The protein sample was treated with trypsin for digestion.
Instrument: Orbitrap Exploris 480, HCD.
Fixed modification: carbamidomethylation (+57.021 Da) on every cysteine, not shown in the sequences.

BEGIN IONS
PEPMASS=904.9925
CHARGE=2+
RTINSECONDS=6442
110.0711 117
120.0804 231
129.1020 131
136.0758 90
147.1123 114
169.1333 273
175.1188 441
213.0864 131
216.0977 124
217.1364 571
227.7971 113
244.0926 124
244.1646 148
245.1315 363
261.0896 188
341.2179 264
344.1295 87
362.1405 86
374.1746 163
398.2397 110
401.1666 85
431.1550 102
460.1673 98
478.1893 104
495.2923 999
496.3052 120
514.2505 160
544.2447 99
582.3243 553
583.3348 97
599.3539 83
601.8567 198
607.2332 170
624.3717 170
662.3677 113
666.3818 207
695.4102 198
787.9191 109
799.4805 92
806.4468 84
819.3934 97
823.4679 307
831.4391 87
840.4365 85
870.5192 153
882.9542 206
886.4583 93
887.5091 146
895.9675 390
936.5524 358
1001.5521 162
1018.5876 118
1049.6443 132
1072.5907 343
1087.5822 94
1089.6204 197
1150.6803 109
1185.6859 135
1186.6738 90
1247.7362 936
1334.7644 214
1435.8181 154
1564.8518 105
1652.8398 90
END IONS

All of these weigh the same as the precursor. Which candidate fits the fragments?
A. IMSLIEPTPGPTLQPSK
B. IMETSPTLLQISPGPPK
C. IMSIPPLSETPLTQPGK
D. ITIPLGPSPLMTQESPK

B fits best. Ion types: b and y; matched: 3 for A, 18 for B, 3 for C and 2 for D.

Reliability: high, 99%
Assigned peaks: 129.1020: y1-H2O, 147.1123: y1, 217.1364: a2, 244.1646: y2, 245.1315: b2, 261.0896: int. ME, 341.2179: y3, 344.1295: int. MET-H2O, 362.1405: int. MET, 374.1746: b3, 398.2397: y4, 495.2923: y5, 544.2447: b5-H2O, 582.3243: y6, 624.3717: y12++, 695.4102: y7, 806.4468: y8-NH3, 823.4679: y8, 936.5524: y9, 1049.6443: y10, 1150.6803: y11, 1247.7362: y12, 1334.7644: y13, 1435.8181: y14, 1564.8518: y15
Probably co-isolated: FSNEEIAMATVTALRR (2+), giving 175.1188: y1, 478.1893: b4, 607.2332: b5, 1018.5876: y9, 1089.6204: y10